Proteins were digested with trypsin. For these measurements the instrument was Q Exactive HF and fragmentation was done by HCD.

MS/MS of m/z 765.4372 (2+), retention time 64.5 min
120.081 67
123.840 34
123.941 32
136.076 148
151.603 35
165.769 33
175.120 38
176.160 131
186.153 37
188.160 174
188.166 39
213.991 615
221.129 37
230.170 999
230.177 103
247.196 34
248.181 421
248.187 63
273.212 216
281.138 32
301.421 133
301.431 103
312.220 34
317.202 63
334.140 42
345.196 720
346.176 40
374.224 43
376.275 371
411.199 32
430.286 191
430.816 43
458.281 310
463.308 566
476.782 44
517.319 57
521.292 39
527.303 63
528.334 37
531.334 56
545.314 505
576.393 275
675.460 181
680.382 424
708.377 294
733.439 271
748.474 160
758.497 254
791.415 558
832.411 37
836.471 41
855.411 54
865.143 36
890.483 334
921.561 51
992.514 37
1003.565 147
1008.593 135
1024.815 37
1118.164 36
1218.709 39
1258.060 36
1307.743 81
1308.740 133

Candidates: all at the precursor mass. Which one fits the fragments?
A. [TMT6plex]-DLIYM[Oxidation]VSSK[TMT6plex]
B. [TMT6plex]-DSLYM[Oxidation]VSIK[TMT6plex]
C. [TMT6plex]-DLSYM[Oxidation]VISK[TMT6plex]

C ([TMT6plex]-DLSYM[Oxidation]VISK[TMT6plex]). Count the b and y ions that match: 4 for A, 7 for B and 9 for C.

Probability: 0.99
Peaks accounted for: 230.17 -> whole tag; 345.20 -> b1; 463.31 -> y2; 791.42 -> b5-64; 545.31 -> b3; 680.38 -> a4; 376.28 -> y1; 890.48 -> b6-64; 458.28 -> b2; 708.38 -> b4; 576.39 -> y3; 733.44 -> parent-64^2+; 758.50 -> y5-64; 430.29 -> a2; 675.46 -> y4; 136.08 -> imm(Y); 1003.57 -> b7-64; 1008.59 -> y7-64; 317.20 -> a1; 527.30 -> b3-18; 517.32 -> a3; 855.41 -> b5; 921.56 -> y6-64